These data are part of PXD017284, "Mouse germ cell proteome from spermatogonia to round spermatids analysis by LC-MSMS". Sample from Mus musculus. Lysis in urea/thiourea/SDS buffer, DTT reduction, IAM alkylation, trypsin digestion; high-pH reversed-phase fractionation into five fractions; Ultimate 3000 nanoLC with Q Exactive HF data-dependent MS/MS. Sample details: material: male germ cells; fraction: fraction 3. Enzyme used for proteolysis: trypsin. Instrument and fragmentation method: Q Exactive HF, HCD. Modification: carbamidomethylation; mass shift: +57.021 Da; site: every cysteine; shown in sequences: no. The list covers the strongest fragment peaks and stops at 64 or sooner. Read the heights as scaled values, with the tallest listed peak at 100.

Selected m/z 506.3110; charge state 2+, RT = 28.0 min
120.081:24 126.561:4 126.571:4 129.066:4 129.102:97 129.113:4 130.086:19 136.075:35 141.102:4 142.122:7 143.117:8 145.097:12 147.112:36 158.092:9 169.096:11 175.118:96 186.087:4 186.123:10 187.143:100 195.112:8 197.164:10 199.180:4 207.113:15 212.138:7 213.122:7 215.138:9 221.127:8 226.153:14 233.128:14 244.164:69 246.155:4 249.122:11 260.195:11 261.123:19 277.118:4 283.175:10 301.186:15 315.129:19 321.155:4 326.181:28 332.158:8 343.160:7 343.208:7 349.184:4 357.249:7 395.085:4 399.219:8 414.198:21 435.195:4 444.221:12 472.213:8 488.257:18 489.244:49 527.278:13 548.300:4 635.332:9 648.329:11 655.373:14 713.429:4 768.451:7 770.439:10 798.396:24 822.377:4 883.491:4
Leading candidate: KIGNIEIPK
Reliability: moderate
Lower-ranked matches: KIADQVIPK (very weak)
Another sequence also explains some of the peaks.
Fragment matches (top candidate):
129.102 y1-H2O
130.086 y1-NH3
147.112 y1
226.153 y2-H2O
244.164 y2
357.249 y3
655.373 b6
768.451 b7
770.439 y7